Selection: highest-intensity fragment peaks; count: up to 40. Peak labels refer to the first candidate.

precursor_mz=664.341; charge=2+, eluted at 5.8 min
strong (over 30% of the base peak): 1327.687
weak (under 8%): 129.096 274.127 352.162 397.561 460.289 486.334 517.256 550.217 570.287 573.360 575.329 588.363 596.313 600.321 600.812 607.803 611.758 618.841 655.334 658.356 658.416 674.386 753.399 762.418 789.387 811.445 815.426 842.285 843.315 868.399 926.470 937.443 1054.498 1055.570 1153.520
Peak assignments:
y4: 460.289
y6: 674.386
y7: 811.445
y8: 926.470
y10^2: 607.803
b2: 274.127
b7: 868.399
b9: 1054.498
precursor-H2O^2: 655.334
precursor: 1327.687
Match: IC(cam)KDHVDSVVR [0.90]
Modifications: carbamidomethylation on C2
Molecular formula: C55H94N18O18S
Bond coverage: 7 of 10
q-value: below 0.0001
Precursor neutral mass: 1326.667 Da
Order taken from the database: V6-D7, S8-V9, V10-R11

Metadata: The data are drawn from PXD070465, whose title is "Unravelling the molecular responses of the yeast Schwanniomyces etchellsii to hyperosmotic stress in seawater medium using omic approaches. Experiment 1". Cells lysed, protein cleaned on 1D SDS-PAGE gel, trypsin digestion; nanoLC C18, 45 min gradient, TripleTOF 6600plus in SWATH mode, spectral library from gel slices. Proteins were digested with trypsin. Instrument: TripleTOF 6600+.